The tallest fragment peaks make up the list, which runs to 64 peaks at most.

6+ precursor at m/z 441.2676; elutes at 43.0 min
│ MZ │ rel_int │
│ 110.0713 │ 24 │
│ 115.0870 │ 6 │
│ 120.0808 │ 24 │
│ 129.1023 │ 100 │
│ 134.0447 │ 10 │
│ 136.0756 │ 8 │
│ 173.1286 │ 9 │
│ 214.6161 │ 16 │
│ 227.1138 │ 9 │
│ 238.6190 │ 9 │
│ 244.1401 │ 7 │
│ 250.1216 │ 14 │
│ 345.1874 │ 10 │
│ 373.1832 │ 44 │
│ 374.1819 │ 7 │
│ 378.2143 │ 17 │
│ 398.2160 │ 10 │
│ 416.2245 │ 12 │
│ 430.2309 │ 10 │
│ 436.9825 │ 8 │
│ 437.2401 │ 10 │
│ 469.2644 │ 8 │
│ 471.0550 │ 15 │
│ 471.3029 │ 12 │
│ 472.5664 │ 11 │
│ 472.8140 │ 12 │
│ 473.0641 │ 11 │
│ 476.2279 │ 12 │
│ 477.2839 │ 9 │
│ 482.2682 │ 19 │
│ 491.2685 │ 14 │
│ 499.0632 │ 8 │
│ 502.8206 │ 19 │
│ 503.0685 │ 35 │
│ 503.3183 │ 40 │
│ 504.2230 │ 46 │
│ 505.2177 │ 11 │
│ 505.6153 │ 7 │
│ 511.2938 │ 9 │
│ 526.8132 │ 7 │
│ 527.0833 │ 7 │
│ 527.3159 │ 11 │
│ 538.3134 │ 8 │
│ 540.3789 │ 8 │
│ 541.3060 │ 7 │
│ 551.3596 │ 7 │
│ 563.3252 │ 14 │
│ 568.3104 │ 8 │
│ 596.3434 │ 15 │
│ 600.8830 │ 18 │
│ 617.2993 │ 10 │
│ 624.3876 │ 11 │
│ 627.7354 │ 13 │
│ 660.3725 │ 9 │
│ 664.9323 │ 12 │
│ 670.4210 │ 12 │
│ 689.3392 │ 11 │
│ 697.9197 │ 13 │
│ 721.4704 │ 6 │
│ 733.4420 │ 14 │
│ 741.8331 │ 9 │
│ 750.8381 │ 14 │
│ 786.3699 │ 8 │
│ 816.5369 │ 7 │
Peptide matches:
  SREMLQQSKILKVIRKNLVKKC (confidence 0.50)
  SREMLQQSKILKVIRKNIVKKC (confidence 0.50)
Mass alone cannot separate the I and L versions.
Measured neutral mass: 2641.562 Da
Peak assignments (top candidate): 250.1216 [y2], 378.2143 [y3], 477.2839 [y4], 600.8830 [y10²⁺], 664.9323 [y11²⁺], 721.4704 [y12²⁺], 244.1401 [b2], 373.1832 [b3], 504.2230 [b4], 617.2993 [b5], 227.1138 [b2-NH3], 345.1874 [a3], 476.2279 [a4]

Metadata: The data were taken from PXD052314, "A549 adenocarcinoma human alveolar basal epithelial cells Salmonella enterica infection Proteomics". The study's record names Escherichia coli and Homo sapiens. Sample details: strain: A549; material: cells. The peptides went into the measurement without being digested by a protease. Acquired on Orbitrap Exploris 480 with HCD.